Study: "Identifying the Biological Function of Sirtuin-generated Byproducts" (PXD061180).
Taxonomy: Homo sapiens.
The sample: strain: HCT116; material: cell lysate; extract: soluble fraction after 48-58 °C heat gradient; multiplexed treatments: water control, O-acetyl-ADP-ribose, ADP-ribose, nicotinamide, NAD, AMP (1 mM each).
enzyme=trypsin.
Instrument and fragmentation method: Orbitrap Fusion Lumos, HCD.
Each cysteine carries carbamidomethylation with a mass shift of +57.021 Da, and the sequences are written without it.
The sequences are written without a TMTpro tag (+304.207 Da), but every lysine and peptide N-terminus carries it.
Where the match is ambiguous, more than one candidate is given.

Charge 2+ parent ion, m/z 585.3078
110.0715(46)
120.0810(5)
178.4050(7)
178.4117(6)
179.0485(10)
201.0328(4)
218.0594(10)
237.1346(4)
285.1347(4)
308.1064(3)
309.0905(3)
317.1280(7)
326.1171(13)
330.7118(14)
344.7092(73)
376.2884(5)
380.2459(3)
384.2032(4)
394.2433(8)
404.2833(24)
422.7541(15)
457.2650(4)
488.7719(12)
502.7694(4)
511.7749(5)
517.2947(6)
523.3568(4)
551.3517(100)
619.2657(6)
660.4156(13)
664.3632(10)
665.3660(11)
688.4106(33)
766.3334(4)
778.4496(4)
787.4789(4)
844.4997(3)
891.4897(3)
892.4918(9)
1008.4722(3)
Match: VFHVGCF (99%)
Formula: C49[13C]7H81N11[15N]2O12S
Calculated mass: 1168.6024 Da
Matched intensity: 63%
Bonds covered: 6 of 6
Taxon: Homo sapiens
Peptide ends: one end was not made by the enzyme
Identified fragments:
110.0715(46) (imm H)
120.0810(5) (imm F)
178.4050(7) (?)
178.4117(6) (?)
179.0485(10) (?)
201.0328(4) (?)
218.0594(10) (int. GC)
237.1346(4) (int. HV)
285.1347(4) (int. FH)
308.1064(3) (y2-H2O)
309.0905(3) (?)
317.1280(7) (int. VGC)
326.1171(13) (y2)
330.7118(14) (?)
344.7092(73) (?)
376.2884(5) (a1)
380.2459(3) (?)
384.2032(4) (int. FHV)
394.2433(8) (b4^2)
404.2833(24) (b1)
422.7541(15) (b5^2)
457.2650(4) (?)
488.7719(12) (?)
502.7694(4) (b6^2)
511.7749(5) (?)
517.2947(6) (?)
523.3568(4) (a2)
551.3517(100) (b2)
619.2657(6) (y5)
660.4156(13) (a3)
664.3632(10) (?)
665.3660(11) (?)
688.4106(33) (b3)
766.3334(4) (y6)
778.4496(4) (?)
787.4789(4) (b4)
844.4997(3) (b5)
891.4897(3) (?)
892.4918(9) (?)
1008.4722(3) (?)